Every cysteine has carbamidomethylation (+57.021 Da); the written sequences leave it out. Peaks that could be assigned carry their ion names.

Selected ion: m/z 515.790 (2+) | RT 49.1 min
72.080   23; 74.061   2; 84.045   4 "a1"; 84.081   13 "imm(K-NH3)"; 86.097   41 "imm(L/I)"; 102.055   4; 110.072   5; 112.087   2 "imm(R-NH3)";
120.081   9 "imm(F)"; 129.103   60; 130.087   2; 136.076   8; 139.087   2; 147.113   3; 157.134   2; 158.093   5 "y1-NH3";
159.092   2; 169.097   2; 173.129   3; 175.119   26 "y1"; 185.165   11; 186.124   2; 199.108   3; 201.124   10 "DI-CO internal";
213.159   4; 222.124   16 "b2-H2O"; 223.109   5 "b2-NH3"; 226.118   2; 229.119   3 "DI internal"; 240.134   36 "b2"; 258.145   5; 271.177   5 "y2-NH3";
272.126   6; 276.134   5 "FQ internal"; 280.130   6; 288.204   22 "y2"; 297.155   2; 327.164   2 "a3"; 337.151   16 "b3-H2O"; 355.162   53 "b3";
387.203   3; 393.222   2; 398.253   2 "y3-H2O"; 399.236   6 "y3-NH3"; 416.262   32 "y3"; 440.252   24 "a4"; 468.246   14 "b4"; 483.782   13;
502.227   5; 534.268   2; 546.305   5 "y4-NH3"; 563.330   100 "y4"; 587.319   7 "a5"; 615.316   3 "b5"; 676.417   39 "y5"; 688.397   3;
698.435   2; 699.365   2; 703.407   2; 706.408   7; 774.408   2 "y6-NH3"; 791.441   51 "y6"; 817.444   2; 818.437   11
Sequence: (pyro)-QKDIFQLR (99%)
Elemental formula: C47H75N13O13 | Calculated mass: 1029.5607 Da | Matched intensity: 73% | Protein match: Succinate--CoA ligase [ADP-forming] subunit beta, mitochondrial (SMACR_00014, A0A8S8ZFW9) | Protein positions: 269-276 | Species: Sordaria macrospora | Order not fixed by the main ion series: Q1-K2

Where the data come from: This sample is of Sordaria macrospora origin. Protease: trypsin.